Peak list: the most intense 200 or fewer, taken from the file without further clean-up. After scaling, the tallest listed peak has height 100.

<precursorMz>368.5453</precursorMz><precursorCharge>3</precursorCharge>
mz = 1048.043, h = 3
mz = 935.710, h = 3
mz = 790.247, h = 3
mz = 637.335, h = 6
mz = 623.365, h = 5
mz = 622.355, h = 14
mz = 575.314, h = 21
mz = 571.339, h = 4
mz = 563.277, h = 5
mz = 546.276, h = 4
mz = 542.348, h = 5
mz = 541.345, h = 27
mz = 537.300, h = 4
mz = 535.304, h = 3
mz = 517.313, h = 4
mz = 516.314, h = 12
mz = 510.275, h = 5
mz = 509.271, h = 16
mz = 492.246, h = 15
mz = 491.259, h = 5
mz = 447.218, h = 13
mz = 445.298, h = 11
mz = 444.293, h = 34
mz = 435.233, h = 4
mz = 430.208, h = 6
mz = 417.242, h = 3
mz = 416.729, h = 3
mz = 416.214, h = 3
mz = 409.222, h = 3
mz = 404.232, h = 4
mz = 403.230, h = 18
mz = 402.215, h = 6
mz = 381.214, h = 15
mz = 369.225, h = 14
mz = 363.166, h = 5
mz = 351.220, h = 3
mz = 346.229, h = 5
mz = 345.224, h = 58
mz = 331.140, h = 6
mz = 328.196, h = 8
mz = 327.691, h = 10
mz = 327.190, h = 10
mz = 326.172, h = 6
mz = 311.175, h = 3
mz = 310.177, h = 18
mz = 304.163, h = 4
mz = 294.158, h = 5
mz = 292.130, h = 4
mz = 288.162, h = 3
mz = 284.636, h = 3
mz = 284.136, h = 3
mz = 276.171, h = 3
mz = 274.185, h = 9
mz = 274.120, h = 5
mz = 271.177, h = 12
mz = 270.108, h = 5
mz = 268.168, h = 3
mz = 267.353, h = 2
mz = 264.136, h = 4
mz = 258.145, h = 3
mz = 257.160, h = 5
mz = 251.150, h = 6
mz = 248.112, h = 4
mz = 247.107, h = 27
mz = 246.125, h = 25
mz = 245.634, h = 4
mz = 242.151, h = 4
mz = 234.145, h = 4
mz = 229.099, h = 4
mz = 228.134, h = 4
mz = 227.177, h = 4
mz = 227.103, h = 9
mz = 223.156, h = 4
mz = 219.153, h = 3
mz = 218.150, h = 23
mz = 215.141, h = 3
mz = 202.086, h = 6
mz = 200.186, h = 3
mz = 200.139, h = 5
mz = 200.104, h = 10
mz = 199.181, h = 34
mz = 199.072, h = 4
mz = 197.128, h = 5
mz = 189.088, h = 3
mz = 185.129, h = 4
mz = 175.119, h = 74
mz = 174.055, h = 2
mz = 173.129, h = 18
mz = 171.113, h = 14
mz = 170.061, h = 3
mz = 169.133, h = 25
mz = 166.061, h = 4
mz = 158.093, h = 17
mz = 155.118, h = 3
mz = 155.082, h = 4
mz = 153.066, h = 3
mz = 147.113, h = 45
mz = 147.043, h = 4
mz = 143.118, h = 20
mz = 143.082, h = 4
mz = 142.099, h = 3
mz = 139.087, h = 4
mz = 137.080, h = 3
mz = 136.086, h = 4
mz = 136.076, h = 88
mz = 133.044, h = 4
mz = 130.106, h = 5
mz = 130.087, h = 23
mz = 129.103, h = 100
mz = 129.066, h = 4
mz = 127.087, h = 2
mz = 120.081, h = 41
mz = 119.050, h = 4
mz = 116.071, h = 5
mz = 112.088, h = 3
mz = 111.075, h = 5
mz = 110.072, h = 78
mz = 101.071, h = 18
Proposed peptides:
1. FKDTAPVAVR (confidence 99%)
Chemical formula: C50H82N14O14; Bond coverage: 7 of 9; Stretches of unproven order: F1-K2, D3-T4
Fragment ions:
mz,ion
112.09,immonium R-NH3
120.08,immonium F
158.09,y_1-NH3
175.12,y_1
257.16,y_2-NH3
268.17,internal-APV
271.18,y_5^2
274.19,y_2
276.17,b_2
345.22,y_3
346.23,y_3+i
416.21,internal-KDTA
444.29,y_4
445.30,y_4+i
492.25,b_4
541.35,y_5
542.35,y_5+i
563.28,b_5

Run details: organism=Neurospora crassa. The sample: strain: FGSC 2489; genotype: wild type; medium: Vogel's salts, pre-grown on 2% sucrose; treatment: D-galacturonic acid + L-rhamnose; dose: 1 mM each; time: 2 minute. Peptides were produced with trypsin as the protease. Spectra were acquired on Q Exactive.